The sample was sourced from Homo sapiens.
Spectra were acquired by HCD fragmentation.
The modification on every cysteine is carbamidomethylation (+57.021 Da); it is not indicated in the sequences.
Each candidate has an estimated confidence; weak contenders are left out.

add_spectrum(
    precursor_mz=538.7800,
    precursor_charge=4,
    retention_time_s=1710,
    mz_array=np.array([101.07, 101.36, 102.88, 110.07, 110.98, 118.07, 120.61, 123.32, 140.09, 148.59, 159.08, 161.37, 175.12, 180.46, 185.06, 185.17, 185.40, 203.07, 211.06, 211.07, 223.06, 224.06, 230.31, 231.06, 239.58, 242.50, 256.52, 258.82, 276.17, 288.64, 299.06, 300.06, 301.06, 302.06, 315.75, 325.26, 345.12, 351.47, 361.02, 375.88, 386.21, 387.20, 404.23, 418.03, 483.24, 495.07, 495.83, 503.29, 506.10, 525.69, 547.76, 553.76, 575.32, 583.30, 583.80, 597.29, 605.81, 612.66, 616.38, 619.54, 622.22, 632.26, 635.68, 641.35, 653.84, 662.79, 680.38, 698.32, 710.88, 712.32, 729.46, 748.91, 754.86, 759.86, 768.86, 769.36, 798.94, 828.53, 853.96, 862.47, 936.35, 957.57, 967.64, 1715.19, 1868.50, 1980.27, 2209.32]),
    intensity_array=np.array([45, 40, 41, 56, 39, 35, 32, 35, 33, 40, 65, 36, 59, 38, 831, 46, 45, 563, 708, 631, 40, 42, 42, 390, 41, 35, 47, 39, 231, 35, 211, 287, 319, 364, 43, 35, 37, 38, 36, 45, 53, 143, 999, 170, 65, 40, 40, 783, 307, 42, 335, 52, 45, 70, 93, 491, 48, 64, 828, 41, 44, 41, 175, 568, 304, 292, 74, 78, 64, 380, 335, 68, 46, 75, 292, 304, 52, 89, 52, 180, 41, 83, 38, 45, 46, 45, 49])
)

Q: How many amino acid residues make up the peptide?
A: 18 amino acid residues.

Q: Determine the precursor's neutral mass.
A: 2151.091 Da, where the mass equals 4 times (m/z − 1.00728).

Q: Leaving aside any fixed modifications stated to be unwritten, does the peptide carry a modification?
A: No, nothing to report.

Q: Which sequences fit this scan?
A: DDPTQVHHHQEVILVQTR (prob. 99%)

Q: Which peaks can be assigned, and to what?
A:
Q immonium 101.07
H immonium 110.07
y1 175.12
a2 203.07
b2 231.06
y2 276.17
y3-H2O 386.21
y3-NH3 387.20
y3 404.23
y4 503.29
y14+++ 575.32
y5 616.38
y16+++ 641.35
b11++ 662.79
y11++ 680.38
b12++ 712.32
y6 729.46
y12++ 748.91
b13-H2O++ 759.86
b13++ 768.86
b13++ isotope 769.36
y7 828.53
y14-NH3++ 853.96
y14++ 862.47
y8 957.57

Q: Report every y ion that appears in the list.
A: y1, y2, y3, y4, y5, y6, y7, y8, y11, y12, y14 and y16.

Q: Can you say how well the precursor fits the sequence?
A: Referenced to the computed m/z of 538.7778, the error is +4.1 ppm.

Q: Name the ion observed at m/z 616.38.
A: You are looking at y5 at m/z 616.38, which corresponds to the last 5 residues (LVQTR), charge 1+.